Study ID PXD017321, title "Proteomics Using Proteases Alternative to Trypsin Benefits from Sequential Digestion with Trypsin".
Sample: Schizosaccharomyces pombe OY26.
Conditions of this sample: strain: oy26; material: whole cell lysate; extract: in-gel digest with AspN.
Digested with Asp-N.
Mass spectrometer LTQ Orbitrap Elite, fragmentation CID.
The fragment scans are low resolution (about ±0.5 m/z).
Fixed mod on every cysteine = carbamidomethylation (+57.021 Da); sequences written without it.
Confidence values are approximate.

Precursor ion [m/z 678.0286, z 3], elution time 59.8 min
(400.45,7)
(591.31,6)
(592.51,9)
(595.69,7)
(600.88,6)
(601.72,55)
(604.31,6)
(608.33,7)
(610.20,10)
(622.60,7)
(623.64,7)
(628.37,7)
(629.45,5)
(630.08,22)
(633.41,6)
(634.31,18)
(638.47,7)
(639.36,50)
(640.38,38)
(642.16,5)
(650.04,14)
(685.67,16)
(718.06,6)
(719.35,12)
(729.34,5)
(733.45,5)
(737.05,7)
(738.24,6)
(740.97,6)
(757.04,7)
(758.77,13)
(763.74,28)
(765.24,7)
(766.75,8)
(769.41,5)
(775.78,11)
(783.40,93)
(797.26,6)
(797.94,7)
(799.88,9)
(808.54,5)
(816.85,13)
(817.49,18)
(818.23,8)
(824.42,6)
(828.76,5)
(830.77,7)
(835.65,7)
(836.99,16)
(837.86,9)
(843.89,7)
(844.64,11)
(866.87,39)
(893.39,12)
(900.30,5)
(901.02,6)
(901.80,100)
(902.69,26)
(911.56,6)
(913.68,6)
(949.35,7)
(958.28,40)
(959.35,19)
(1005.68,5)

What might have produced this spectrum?
DGKVTTYKPNRVPSEEIV (0.99)

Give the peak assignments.
601.72 -> b16^3+ | 634.31 -> y11^2+ | 639.36 -> b17^3+ | 765.24 -> b7 | 816.85 -> y14^2+ | 836.99 -> b15^2+ | 866.87 -> y15^2+ | 893.39 -> b8 | 901.80 -> b16^2+ | 958.28 -> b17^2+

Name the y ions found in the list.
y11, y14 and y15.

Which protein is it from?
Adenosine kinase (ado1, P78825), residues 268 to 285.